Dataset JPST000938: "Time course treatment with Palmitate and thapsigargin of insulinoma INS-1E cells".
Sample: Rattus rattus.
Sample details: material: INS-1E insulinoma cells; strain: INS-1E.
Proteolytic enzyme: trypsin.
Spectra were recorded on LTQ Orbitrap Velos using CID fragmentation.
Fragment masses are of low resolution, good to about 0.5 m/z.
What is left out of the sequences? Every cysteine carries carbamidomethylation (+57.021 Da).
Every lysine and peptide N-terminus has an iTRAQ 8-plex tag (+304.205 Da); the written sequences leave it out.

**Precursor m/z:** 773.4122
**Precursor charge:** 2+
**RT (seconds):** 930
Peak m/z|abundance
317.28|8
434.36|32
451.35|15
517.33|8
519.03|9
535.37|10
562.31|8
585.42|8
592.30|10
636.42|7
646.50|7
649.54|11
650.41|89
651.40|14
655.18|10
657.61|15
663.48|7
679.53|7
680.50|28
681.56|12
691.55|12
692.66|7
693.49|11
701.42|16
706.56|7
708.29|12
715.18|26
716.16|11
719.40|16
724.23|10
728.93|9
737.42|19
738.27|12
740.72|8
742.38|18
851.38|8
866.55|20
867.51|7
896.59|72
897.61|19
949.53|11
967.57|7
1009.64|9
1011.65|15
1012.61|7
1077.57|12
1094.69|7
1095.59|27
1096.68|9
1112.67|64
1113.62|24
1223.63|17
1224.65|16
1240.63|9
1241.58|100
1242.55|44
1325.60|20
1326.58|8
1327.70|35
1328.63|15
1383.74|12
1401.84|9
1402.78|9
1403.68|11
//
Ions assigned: b1 (434.36); y1 (451.35); b2-H2O (517.33); b2 (535.37); y2-NH3 (562.31); b3 (650.41); b3 M+1 (651.40); y3-NH3 (663.48); y3 (680.50); y3 M+1 (681.56); b4-H2O (719.40); b4 (737.42); b4 M+1 (738.27); b5 (866.55); b5 M+1 (867.51); y5 (896.59); y5 M+1 (897.61); b6-H2O (949.53); b6 (967.57); y6 (1011.65); y6 M+1 (1012.61); b7-H2O (1077.57); y7-H2O (1094.69); b7 (1095.59); b7 M+1 (1096.68); y7 (1112.67); y7 M+1 (1113.62)
Rank 1: ETDSETQK
Chance of being right: 0.99
PTMs: only the fixed ones
Theoretical neutral mass: 1544.8143 Da
Precursor error: -2.9 ppm
Intensity explained: 51%
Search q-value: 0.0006
Order taken from the database: none